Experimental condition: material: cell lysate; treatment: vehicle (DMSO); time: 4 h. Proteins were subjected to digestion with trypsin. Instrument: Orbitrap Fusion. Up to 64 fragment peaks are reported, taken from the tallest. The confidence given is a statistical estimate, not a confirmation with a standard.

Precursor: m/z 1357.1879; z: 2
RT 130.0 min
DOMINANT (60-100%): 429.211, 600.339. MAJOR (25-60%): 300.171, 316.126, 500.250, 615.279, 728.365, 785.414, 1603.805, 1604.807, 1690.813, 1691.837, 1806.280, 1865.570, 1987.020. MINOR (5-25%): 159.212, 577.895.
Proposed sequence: IWELADPVVSPAYTSGLEGQPNEIK
Match probability: 90%
Could also be: none close
Modified residues: none
Formula: C123H189N29O40
Mass error: -1.3 ppm
Intensity explained: 69%
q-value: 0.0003
Source protein: Coenzyme F420:L-glutamate ligase-like domain-containing protein (CLOSTASPAR_02676, C0D094)
Protein positions: 296-320
Protein's organism: [Clostridium] asparagiforme
Order taken from the database: I1-W2, L4-D6, P7-V9, P11-E18, G19-Q20, P21-K25
Peaks accounted for:
b(2) 300.171
internal WE 316.126
b(3) 429.211
internal WELA 500.250
y(5) 600.339
b(6) 728.365
y(7) 785.414
y(15) 1603.805
y(15) 13C 1604.807
y(16) 1690.813